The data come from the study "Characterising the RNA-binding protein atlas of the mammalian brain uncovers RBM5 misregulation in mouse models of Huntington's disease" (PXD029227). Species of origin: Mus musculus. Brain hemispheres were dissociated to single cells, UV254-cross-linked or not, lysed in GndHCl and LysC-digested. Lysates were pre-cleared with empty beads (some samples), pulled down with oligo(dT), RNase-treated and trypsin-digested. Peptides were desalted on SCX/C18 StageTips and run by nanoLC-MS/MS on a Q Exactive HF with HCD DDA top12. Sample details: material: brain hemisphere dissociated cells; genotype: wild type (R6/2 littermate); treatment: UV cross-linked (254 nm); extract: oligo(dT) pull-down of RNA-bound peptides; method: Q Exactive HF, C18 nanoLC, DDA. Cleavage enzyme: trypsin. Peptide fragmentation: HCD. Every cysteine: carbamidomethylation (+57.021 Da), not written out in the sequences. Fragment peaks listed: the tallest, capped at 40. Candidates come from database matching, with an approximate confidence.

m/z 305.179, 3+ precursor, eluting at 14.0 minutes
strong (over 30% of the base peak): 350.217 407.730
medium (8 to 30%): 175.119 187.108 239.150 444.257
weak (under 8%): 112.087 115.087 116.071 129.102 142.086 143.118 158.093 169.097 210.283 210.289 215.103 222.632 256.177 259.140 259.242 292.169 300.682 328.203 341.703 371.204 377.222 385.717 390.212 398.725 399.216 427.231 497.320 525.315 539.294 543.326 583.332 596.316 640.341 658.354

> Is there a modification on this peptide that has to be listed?
Nope.

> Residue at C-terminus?
Arginine, written R.

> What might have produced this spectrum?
{"VDVRPATR": "almost certain"}

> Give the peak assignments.
112.087 imm(R-NH3), 158.093 y1-NH3, 169.097 int. PA, 175.119 y1, 187.108 a2, 215.103 b2, 222.632 y4 2+, 256.177 int. VR, 259.140 y2-NH3, 292.169 y5-NH3 2+, 300.682 y5 2+, 341.703 y6-NH3 2+, 350.217 y6 2+, 371.204 int. DVR, 398.725 y7-H2O 2+, 399.216 y7-NH3 2+, 407.730 y7 2+, 427.231 y4-NH3, 444.257 y4, 583.332 y5-NH3

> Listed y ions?
y1, y4, y5, y6 and y7.

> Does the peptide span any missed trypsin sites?
Zero.

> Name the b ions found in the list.
b2.

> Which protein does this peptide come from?
Cleavage and polyadenylation specificity factor subunit 7 (Cpsf7, Q8BTV2), residues 155 to 162.